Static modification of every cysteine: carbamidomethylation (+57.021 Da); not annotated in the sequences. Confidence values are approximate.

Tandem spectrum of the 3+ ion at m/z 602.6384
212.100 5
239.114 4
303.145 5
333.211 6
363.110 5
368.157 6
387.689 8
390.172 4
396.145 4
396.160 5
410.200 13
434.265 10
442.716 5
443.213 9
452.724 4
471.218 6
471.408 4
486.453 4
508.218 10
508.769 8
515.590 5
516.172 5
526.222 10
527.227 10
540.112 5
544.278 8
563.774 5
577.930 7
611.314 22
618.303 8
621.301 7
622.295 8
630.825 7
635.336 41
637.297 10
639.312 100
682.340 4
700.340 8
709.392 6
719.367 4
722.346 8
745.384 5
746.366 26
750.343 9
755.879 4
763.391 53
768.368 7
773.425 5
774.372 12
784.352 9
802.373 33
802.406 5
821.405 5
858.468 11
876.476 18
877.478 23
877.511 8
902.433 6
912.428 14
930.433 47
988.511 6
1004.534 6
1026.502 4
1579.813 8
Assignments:
333.211	y3
635.336	y6
763.391	y7
876.476	y8
1004.534	y9
368.157	b3
526.222	b5
639.312	b6
802.373	b7
930.433	b8
618.303	y6-NH3
745.384	y7-H2O
746.366	y7-NH3
858.468	y8-H2O
508.218	b5-H2O
621.301	b6-H2O
784.352	b7-H2O
912.428	b8-H2O
1026.502	b9-NH3
821.405	b15-H2O++
611.314	a6
774.372	a7
902.433	a8
239.114	internal HT
Assignment: TEHTGLYQLQTNSVSK (0.99)
Modifications: none
Elemental formula: C77H124N22O28
Share of listed intensity explained: 63%
Bonds covered: 8 of 15
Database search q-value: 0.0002
Precursor neutral mass: 1804.893 Da
Residues the ladder does not order: T1-H3, T4-G5, T11-S13, V14-K16

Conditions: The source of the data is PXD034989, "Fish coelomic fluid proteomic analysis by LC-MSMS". The protease here was trypsin. Run on timsTOF Pro.